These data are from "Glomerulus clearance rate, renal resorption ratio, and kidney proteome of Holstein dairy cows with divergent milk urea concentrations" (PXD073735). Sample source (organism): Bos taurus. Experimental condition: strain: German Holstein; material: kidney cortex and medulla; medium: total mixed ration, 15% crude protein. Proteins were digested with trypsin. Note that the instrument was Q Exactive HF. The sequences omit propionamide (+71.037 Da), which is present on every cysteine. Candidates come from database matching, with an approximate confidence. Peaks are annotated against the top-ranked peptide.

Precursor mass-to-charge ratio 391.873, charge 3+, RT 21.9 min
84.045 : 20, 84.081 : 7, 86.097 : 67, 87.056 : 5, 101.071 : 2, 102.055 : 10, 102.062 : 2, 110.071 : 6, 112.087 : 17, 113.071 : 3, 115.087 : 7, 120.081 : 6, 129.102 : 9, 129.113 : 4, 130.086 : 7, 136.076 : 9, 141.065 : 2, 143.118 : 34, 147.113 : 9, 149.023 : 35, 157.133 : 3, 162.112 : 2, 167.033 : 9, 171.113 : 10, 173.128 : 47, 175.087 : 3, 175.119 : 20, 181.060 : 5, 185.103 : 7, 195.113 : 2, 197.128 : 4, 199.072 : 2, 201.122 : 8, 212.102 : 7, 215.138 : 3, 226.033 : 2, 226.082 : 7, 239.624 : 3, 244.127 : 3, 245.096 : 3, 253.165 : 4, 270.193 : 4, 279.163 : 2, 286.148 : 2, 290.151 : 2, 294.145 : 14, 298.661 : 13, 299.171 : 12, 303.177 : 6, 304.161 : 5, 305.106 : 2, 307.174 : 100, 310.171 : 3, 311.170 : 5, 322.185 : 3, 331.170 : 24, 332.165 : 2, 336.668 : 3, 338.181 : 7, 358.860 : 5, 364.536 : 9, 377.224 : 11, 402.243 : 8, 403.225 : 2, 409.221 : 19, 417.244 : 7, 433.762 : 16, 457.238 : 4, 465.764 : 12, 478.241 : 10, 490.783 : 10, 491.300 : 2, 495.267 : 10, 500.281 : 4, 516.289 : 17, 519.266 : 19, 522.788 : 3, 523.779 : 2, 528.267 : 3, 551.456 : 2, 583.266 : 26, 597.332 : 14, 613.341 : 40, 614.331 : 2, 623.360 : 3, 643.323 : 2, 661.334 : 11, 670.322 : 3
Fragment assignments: 84.045 [imm E-H2O] | 86.097 [imm L/I] | 87.056 [imm N] | 102.055 [a1] | 112.087 [imm R-NH3] | 129.113 [imm R] | 175.119 [y1] | 226.082 [b2-H2O] | 286.148 [y2-H2O] | 299.171 [y5-CH4SO++] | 304.161 [y2] | 331.170 [y5++] | 377.224 [y6-CH4SO++] | 409.221 [y6++] | 417.244 [y3] | 433.762 [y7-CH4SO++] | 465.764 [y7++] | 490.783 [y8-CH4SO++] | 495.267 [b4-H2O] | 500.281 [y4-CH4SO] | 522.788 [y8++] | 597.332 [y5-CH4SO] | 643.323 [y5-H2O] | 661.334 [y5]
Top candidate: ENLRPM(ox)IER
Est. probability: 0.99
PTMs: oxidation on M6
Calculated monoisotopic mass: 1172.5972 Da
Protein match: Dedicator of cytokinesis 8 (DOCK8, E1BNA6)
Position in protein: 2084-2092